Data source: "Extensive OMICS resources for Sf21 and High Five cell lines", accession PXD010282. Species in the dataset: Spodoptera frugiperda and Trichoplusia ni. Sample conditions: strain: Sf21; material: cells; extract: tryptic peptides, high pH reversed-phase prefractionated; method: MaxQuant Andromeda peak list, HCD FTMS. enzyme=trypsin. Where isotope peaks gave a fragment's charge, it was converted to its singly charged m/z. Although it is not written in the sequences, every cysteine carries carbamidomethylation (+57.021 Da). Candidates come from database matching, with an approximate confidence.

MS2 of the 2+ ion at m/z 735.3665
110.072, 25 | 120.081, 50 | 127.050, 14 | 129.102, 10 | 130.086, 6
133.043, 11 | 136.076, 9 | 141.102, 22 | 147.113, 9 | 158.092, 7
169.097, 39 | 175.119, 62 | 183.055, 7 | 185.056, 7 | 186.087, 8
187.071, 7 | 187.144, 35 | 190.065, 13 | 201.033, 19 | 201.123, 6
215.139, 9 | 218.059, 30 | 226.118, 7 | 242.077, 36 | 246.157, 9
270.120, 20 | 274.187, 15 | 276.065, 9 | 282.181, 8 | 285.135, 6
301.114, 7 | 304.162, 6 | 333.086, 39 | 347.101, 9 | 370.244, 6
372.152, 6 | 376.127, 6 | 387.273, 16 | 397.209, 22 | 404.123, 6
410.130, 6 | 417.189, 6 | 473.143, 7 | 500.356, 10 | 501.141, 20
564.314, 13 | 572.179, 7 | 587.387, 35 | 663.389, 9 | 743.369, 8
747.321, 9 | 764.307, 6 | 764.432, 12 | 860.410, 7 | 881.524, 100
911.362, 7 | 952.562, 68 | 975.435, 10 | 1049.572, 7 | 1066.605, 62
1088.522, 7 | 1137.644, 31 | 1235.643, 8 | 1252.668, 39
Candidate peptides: {"GCDANAFFSLLVR": "very strong, 99%"}
Modifications: only the fixed ones; Elemental formula: C65H100N18O19S; Precursor mass error: +3.5 ppm; Explained intensity: 62%; Precursor neutral mass: 1468.718 Da; Residues whose order the peaks leave open: G1-C2
Explained peaks:
| m/z | ion |
|---|---|
| 120.08 | imm. F |
| 133.04 | imm. C(cam) |
| 158.09 | y1-NH3 |
| 175.12 | y1 |
| 186.09 | int(AN) |
| 187.07 | int(DA) |
| 190.07 | a2 |
| 201.12 | int(SL) |
| 218.06 | b2 |
| 274.19 | y2 |
| 276.07 | int(CD) |
| 301.11 | int(DAN) |
| 333.09 | b3 |
| 347.10 | int(CDA) |
| 370.24 | y3-NH3 |
| 372.15 | int(DANA) |
| 376.13 | a4 |
| 387.27 | y3 |
| 404.12 | b4 |
| 500.36 | y4 |
| 501.14 | b5-NH3 |
| 572.18 | b6-NH3 |
| 587.39 | y5 |
| 881.52 | y7 |
| 952.56 | y8 |
| 1049.57 | y9-NH3 |
| 1066.61 | y9 |
| 1137.64 | y10 |
| 1235.64 | y11-NH3 |
| 1252.67 | y11 |